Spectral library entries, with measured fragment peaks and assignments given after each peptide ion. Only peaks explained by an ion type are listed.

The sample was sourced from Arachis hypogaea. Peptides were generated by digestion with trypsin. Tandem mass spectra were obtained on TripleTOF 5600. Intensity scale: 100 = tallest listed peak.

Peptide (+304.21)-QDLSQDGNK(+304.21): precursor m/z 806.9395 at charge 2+
305.213 25 cleaved tag
433.276 52 b_1
451.314 55 y_1
520.313 25 a_2
548.297 100 b_2
622.371 45 y_3
661.379 44 b_3
748.405 44 b_4
876.476 21 b_5
952.487 35 y_6
991.515 27 b_6
1048.528 14 b_7
1162.568 27 b_8
1180.614 46 y_8
Conf.: 99%

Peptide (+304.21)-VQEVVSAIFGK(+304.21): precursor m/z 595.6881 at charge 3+
102.054 5 imm(E)
258.110 8 internal QE
376.283 6 a_1
404.279 52 b_1
451.315 18 y_1
508.335 48 y_2
532.338 36 b_2
633.379 6 a_3
655.398 40 y_3
661.376 100 b_3
760.462 27 b_4
768.495 5 y_4
859.525 8 b_5
926.552 4 y_6
928.534 22 b_6-H2O
946.550 5 b_6
999.561 11 b_7-H2O
1130.680 4 b_8
Conf.: 99%

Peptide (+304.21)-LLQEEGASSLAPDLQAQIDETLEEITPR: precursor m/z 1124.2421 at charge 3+
175.120 64 y_1
229.122 28 internal DL
255.142 27 y_2-NH3
272.176 67 y_2
326.174 67 internal PDL
373.214 84 y_3
390.299 33 a_1
418.301 100 b_1
454.231 58 internal PDLQ
486.308 33 y_4
531.383 75 b_2
659.455 30 b_3
744.384 57 y_6
788.488 48 b_4
917.537 30 b_5
974.549 61 b_6
1087.566 50 y_9
1114.588 41 b_8-H2O
1201.638 72 b_9-H2O
1202.602 53 y_10
1202.625 47 b_9-NH3
1219.638 95 b_9
1315.718 39 b_10-NH3
1332.750 28 b_10
1403.774 81 b_11
1443.735 42 y_12
Conf.: 99%

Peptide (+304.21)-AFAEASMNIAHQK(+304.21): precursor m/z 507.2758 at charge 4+
102.057 18 imm(E)
110.071 61 imm(H)
305.212 41 cleaved tag
376.254 71 b_1
451.315 100 y_1
495.321 35 a_2
523.315 32 b_2
579.378 24 y_2
594.362 27 b_3
716.435 30 y_3
723.400 19 b_4
787.459 18 y_4
Conf.: 99%